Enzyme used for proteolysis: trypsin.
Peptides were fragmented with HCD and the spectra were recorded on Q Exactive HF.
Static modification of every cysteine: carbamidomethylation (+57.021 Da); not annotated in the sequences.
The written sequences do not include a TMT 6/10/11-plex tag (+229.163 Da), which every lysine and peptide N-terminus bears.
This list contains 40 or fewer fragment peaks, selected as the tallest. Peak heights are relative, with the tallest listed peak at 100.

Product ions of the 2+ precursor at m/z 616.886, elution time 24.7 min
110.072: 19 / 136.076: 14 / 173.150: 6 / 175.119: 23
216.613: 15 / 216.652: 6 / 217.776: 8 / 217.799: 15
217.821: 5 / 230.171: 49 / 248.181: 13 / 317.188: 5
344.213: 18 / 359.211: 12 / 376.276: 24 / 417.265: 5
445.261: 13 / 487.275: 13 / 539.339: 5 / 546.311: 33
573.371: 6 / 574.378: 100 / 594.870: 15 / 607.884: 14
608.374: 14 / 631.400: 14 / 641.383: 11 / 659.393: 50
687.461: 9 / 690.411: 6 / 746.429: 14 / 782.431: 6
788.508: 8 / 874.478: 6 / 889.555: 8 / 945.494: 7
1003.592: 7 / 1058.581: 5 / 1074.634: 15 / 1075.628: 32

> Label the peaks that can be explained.
whole tag (230.17), b(1) (344.21), y(1) (376.28), a(2) (417.27), b(2) (445.26), b(3) (546.31), y(3) (574.38), precursor-H2O^2 (607.88), precursor-NH3^2 (608.37), a(4) (631.40), b(4)-H2O (641.38), b(4) (659.39), y(4) (687.46), y(5) (788.51), y(6) (889.56)

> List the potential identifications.
NTTIPTK
How sure: 0.99
Lower-ranked matches: none found